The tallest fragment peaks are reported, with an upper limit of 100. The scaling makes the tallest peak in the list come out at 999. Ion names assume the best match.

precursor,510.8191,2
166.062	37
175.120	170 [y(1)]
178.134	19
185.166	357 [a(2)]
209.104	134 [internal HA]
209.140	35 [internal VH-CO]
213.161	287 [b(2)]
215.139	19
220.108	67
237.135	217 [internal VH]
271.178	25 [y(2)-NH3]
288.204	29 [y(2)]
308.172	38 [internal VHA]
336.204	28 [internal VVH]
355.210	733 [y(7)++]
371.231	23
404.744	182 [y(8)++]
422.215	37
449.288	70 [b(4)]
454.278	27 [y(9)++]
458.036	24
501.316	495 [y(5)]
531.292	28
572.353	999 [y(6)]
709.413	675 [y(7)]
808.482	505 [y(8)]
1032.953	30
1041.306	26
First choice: IVVHAGGVIR
Reliability: 99%
Lower-ranked matches: nothing close
Mods: none
Elemental formula: C46H81N15O11
Matched intensity: 94%
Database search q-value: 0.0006
From protein: Titin (Ttn, A2ASS6)
Protein positions: 18323-18332
Protein's organism: Mus musculus

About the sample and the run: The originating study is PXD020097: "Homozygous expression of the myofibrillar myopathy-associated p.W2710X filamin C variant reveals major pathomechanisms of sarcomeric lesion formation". Species: Mus musculus. The digesting enzyme was trypsin. The mass spectrometer used for acquisition was Q Exactive.